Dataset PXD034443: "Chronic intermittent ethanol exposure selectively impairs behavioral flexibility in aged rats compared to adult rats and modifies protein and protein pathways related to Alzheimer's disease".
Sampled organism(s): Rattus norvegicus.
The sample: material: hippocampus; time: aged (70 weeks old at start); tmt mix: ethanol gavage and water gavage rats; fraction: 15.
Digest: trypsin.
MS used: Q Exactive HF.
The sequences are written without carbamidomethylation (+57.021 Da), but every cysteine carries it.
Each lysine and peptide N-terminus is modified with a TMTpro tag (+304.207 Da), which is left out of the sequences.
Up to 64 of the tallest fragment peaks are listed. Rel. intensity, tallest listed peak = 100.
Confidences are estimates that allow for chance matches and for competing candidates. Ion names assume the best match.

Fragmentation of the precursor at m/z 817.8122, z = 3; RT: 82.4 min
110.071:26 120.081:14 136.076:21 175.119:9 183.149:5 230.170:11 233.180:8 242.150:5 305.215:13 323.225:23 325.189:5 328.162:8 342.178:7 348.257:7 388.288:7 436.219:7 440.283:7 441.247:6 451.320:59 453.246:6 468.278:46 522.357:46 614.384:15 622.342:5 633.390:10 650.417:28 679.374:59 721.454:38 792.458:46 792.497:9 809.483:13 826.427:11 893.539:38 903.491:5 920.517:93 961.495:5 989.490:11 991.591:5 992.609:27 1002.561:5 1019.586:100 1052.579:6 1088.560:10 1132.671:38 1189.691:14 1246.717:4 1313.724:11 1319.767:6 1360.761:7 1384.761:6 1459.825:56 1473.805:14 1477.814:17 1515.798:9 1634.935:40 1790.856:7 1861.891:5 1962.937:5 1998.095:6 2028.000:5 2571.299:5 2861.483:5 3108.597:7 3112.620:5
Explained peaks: b6 at 1019.586 | b5 at 920.517 | b3 at 679.374 | y1 at 451.320 | b11 at 1459.825 | b1 at 468.278 | y2 at 522.357 | b4 at 792.458 | y6 at 893.539 | y4 at 721.454 | b7 at 1132.671 | y3 at 650.417 | y7 at 992.609 | Imm-Y at 136.076 | b8 at 1189.691 | cleaved tag at 305.215 | y3-NH3 at 633.390 | y5 at 792.497 | int. GGNV at 328.162 | a1 at 440.283 | b10 at 1360.761 | int. IGGN at 342.178 | y11 at 1319.767 | int. PNLQ at 453.246 | b5-NH3 at 903.491 | b6-NH3 at 1002.561 | int. LQ at 242.150 | a6 at 991.591 | int. PNL at 325.189 | b9 at 1246.717
Ranking:
1. YPNLQVIGGNVVTAAQAK - 99%
Matched intensity: 70% | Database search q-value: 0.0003 | Source protein: Inosine-5'-monophosphate dehydrogenase 2 (Impdh2, E9PU28) | Location: 294-311 | Taxon: Rattus norvegicus | Observed mass: 2450.415 Da